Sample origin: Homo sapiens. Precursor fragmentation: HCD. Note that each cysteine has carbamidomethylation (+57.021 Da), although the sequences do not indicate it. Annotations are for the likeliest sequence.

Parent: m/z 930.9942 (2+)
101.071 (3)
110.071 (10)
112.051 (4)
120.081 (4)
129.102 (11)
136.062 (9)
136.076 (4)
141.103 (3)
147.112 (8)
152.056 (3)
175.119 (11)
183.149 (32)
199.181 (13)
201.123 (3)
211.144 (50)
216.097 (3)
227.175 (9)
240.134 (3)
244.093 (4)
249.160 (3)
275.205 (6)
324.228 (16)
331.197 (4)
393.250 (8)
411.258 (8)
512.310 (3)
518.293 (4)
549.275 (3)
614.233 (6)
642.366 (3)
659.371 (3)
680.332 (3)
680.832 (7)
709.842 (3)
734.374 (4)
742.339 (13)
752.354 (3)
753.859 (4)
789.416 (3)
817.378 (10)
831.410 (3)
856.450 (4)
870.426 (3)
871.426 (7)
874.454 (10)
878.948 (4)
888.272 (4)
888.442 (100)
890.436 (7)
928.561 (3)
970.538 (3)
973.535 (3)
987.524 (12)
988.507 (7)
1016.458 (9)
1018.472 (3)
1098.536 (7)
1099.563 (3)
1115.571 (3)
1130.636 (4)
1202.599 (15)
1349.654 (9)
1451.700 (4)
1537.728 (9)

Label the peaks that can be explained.
147.112,y(1) +K
275.205,y(2) +K
518.293,y(4) +NE
734.374,y(6) +SE
888.442,y(8) +PG
987.524,y(9) +V
1115.571,y(10) +Q
1202.599,y(11) +S
1349.654,y(12) +F
1537.728,y(14) +ST
211.144,b(2) +PL
324.228,b(3) +L
411.258,b(4) +S
512.310,b(5) +T
659.371,b(6) +F
874.454,b(8) +SQ
973.535,b(9) +V
129.102,y(1)-H2O
870.426,y(8)-H2O
871.426,y(8)-NH3
1098.536,y(10)-NH3
549.275,y(10)-H2O^2
393.250,b(4)-H2O
856.450,b(8)-H2O
183.149,a(2)
199.181,int(LL-CO)
201.123,int(LS)
216.097,int(SQ)
227.175,int(LL)
244.093,int(EN)
101.071,Imm-Q
120.081,Imm-F

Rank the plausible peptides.
PLLSTFSQVPGSENEKK 0.90

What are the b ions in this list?
b2, b3, b4, b5, b6, b8 and b9.

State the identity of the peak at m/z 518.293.
m/z 518.293 = y(4); the last 4 residues (NEKK), charge 1+.

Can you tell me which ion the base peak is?
m/z 888.442 is labelled y(8), which refers to the last 8 residues (PGSENEKK), charge 1+.